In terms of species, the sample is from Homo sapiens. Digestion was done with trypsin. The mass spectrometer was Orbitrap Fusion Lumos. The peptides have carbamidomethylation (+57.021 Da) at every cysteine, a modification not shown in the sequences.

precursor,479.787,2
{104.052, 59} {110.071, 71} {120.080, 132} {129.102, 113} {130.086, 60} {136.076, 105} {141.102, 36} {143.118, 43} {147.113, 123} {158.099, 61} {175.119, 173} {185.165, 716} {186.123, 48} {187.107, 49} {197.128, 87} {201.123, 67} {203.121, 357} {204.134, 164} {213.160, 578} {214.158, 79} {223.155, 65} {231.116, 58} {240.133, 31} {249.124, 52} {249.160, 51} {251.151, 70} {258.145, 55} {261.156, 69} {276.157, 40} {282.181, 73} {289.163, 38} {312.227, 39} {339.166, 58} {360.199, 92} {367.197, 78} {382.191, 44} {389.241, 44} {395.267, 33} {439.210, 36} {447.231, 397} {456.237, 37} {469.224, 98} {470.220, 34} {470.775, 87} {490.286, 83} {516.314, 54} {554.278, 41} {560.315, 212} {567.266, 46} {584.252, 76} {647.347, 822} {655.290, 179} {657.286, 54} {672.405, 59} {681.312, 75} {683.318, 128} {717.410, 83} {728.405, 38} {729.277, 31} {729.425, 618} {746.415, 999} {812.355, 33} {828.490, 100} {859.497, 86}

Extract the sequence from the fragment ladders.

The neutral mass of the precursor (m/z 479.787, 2+) is 957.559 Da.

y series, C-terminal end first, starting from the mass of water plus a proton (19.018):
y1 175.119: +156.101 = R
y(n) 289.163: +114.044 = maybe N, or G + G
y(n) 360.199: +71.036 = A
y(n) 447.231: +87.032 = S
y(n) 560.315: +113.084 = L/I
y(n) 647.347: +87.032 = S
y(n) 746.415: +99.068 = V
y(n) 859.497: +113.082 = L/I
Intact peptide (MH+) less the final y ion: 99.07 = V

b ions read from the N-terminal end; the starting point is a proton (1.007):
b2 213.160: +212.153 = a gap, perhaps L/I + V
b3 312.227: +99.067 = V

Combined: VLVSLSA[114.044]R. These steps give only the mass of each gap. L is written for L/I.

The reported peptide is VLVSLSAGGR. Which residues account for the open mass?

GG weighs 114.043, for the gap of 114.044.
Its calculated mass is 957.561 Da, and the precursor gives 957.559.

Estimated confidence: almost certain
Annotated peaks:
746.415 → y8
647.347 → y7
185.165 → a2
213.160 → b2
447.231 → y5
560.315 → y6
175.119 → y1
360.199 → y4
859.497 → y9
201.123 → int(SL)
187.107 → int(VS)
312.227 → b3
728.405 → y8-18
289.163 → y3